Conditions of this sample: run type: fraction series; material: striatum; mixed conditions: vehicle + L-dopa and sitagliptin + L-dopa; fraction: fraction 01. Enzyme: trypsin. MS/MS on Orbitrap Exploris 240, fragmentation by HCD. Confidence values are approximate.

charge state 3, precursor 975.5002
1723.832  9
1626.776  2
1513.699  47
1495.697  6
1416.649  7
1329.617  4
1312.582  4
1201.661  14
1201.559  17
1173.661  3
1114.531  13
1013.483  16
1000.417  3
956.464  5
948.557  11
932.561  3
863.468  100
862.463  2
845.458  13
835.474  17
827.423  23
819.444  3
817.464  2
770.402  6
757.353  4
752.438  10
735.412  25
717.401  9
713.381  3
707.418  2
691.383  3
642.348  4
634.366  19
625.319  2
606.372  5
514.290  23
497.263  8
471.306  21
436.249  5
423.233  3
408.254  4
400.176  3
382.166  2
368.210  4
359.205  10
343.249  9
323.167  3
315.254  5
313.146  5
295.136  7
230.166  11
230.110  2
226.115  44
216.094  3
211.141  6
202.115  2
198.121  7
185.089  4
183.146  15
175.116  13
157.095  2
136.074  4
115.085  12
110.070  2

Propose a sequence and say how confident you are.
{"[TMT6plex]-IQYTQIPQPLPSQSTGEGGAQPLER": "99%"}

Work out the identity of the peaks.
136.074 is immonium Y | 157.095 is int. PS-28 | 175.116 is y1 | 183.146 is int. IP-28 | 185.089 is int. PS | 198.121 is int. PQ-28 | 202.115 is int. TQ-28 | 211.141 is int. IP | 216.094 is int. SQ | 226.115 is int. PQ | 230.110 is int. TQ | 230.166 is intact tag | 295.136 is int. PSQ-18 | 313.146 is int. PSQ | 315.254 is a1 | 323.167 is int. PQP | 343.249 is b1 | 400.176 is int. PSQS | 436.249 is int. IPQP | 471.306 is b2 | 497.263 is y4-17 | 514.290 is y4 | 606.372 is a3 | 625.319 is y5-17 | 634.366 is b3 | 642.348 is y5 | 707.418 is a4 | 713.381 is y6 | 717.401 is b4-18 | 735.412 is b4 | 757.353 is y15^2 | 770.402 is y7 | 827.423 is y8 | 835.474 is a5 | 845.458 is b5-18 | 863.468 is b5 | 956.464 is y9 | 1013.483 is y10 | 1114.531 is y11 | 1173.661 is a8 | 1201.559 is y12 | 1201.661 is b8 | 1312.582 is y13-17 | 1329.617 is y13 | 1416.649 is y14 | 1495.697 is y15-18 | 1513.699 is y15 | 1626.776 is y16 | 1723.832 is y17

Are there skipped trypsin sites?
No missed cleavages.